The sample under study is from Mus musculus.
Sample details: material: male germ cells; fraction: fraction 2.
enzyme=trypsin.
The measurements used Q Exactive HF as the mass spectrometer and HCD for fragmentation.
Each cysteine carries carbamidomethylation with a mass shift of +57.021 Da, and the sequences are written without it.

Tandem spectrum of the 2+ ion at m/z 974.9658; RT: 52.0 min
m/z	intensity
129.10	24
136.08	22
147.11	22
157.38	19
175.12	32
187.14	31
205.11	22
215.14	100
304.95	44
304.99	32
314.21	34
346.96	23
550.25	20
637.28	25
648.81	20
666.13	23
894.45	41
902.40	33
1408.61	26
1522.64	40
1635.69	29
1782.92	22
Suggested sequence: TLVLNFETEGAHSSSNSR
Estimated confidence: 0.90
PTMs: none
Precursor error: -5.9 ppm
Backbone bonds with an ion: 8 of 17
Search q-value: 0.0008
Observed mass: 1947.917 Da
Peak identities: b2 215.14, y14 1522.64, b3 314.21, y9 902.40, y1 175.12, a2 187.14, y13 1408.61, y6 637.28, y5 550.25